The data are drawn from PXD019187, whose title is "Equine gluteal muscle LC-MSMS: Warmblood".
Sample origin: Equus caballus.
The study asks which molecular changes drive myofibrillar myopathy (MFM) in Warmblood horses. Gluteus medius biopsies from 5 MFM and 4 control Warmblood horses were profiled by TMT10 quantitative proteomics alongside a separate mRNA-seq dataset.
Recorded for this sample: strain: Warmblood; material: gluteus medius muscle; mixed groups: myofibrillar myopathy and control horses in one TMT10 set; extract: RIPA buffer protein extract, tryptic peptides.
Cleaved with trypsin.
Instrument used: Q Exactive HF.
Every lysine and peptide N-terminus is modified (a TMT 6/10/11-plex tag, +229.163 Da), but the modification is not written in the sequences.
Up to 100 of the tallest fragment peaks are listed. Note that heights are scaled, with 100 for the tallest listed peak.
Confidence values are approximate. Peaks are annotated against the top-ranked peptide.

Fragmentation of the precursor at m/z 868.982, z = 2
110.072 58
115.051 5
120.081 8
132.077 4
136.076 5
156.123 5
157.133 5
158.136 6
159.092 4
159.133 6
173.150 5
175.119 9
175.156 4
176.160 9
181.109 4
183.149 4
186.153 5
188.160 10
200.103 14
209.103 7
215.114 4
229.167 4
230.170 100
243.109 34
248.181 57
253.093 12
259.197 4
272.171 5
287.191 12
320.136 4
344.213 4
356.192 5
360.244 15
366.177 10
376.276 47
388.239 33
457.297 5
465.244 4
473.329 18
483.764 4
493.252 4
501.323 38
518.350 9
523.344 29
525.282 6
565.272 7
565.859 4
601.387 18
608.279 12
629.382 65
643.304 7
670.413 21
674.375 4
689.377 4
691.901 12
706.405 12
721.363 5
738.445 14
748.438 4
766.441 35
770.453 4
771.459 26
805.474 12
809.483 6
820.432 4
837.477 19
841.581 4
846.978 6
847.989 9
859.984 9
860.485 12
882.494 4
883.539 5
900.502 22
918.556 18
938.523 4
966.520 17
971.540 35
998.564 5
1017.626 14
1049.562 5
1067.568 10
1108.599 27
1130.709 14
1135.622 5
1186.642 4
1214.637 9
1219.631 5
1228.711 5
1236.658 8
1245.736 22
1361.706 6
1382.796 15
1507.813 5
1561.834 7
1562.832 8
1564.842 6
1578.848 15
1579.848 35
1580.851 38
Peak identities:
mz,ion
110.072,imm. H
120.081,imm. F
181.109,HA-CO internal
209.103,HA internal
230.170,cleaved tag
259.197,a1
287.191,b1
360.244,a2
376.276,y1
388.239,b2
473.329,a3
483.764,b7++
501.323,b3
523.344,y2
525.282,b8-H2O++
601.387,a4
629.382,b4
670.413,y3
738.445,a5
766.441,b5
771.459,y4
809.483,a6
837.477,b6
859.984,precursor-H2O++
860.485,precursor-NH3++
882.494,y5-H2O
900.502,y5
938.523,a7
966.520,b7
971.540,y6
1049.562,b8-H2O
1067.568,b8
1108.599,y7
1186.642,a9
1214.637,b9
1219.631,y8-NH3
1236.658,y8
1361.706,b10
Sequence: GTLQHAETFFK (confidence 99%)
Modified residues: only the fixed ones
Monoisotopic mass: 1735.9663 Da
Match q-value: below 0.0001
Neutral mass: 1735.949 Da